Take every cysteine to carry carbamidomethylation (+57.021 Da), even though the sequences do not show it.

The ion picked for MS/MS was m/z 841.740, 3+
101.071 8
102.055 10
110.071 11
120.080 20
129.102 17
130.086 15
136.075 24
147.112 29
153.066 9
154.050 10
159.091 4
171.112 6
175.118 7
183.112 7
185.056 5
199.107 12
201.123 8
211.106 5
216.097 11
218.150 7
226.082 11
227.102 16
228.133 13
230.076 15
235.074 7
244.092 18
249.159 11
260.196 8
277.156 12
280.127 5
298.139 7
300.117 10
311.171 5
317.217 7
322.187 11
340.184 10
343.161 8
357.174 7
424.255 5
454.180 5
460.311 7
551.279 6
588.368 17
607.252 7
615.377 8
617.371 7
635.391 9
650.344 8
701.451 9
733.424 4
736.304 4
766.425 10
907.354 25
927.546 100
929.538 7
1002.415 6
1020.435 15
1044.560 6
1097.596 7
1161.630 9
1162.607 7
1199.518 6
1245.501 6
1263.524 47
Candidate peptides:
1) TPM(+15.99)GGFQGDLNEVSM(+15.99)PELGATVIK (0.99)
Formula: C108H175N27O38S2; Calculated monoisotopic mass: 2522.2033 Da; Explained intensity: 62%; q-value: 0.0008; Observed mass: 2522.198 Da; Residues whose order the peaks leave open: T1-P2, M3-F6, Q7-D9, N11-E12, V13-M15, P16-E17, G19-A20, T21-V22
Assignments:
101.071 8 Q immonium
102.055 10 E immonium
110.071 11 ?
120.080 20 F immonium
129.102 17 y1-H2O
130.086 15 y1-NH3
136.075 24 ?
147.112 29 y1
153.066 9 ?
154.050 10 ?
159.091 4 ?
171.112 6 a2
175.118 7 ?
183.112 7 int(TV-H2O)
185.056 5 ?
199.107 12 b2
201.123 8 int(TV)
211.106 5 ?
216.097 11 int(NE-CO)
218.150 7 ?
226.082 11 int(NE-H2O)
227.102 16 int(PE)
228.133 13 int(LN)
230.076 15 ?
235.074 7 int(SM(+15.99))
244.092 18 int(NE)
249.159 11 ?
260.196 8 y2
277.156 12 ?
280.127 5 ?
298.139 7 ?
300.117 10 ?
311.171 5 ?
317.217 7 ?
322.187 11 ?
340.184 10 int(PEL)
343.161 8 int(DLN)
357.174 7 int(LNE)
424.255 5 ?
454.180 5 ?
460.311 7 y4
551.279 6 ?
588.368 17 y6
607.252 7 b6
615.377 8 ?
617.371 7 ?
635.391 9 ?
650.344 8 ?
701.451 9 y7
733.424 4 ?
736.304 4 ?
766.425 10 ?
907.354 25 b9
927.546 100 y9
929.538 7 ?
1002.415 6 ?
1020.435 15 b10
1044.560 6 ?
1097.596 7 ?
1161.630 9 ?
1162.607 7 ?
1199.518 6 ?
1245.501 6 ?
1263.524 47 b12

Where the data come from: The proteins were cleaved with trypsin. The data come from Q Exactive. Note that fragments of known charge are reported as if singly charged.